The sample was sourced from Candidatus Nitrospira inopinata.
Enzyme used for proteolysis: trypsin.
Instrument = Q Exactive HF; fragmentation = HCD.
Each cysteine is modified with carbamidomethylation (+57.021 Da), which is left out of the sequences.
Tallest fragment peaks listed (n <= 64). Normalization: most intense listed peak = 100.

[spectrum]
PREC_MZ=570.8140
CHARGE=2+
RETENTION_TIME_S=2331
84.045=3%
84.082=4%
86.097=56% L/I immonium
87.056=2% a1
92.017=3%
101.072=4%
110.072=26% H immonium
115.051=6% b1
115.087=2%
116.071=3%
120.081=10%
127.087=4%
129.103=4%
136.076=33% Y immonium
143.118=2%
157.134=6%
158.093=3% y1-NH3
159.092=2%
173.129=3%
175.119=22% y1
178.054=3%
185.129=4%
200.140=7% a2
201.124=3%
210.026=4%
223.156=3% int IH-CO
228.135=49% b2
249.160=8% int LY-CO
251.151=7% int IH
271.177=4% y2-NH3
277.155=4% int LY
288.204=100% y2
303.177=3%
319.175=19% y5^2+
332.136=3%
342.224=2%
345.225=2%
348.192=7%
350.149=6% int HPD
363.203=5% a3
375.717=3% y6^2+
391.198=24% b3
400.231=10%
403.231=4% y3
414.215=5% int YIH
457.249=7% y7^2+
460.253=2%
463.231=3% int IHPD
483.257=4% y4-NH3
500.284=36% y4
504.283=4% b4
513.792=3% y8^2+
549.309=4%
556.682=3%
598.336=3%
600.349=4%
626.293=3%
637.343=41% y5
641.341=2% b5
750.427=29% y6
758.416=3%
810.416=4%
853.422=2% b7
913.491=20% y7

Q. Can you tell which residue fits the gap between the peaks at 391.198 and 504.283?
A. The match is leucine or isoleucine (L/I): gap 113.085, residue mass 113.084.

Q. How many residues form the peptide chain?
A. Its length is 9 residues.

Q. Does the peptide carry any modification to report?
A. Yes. Modification list: carbamylation on the N-terminus.

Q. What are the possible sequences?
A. [+43.0058]-ALYIHPDIR 0.90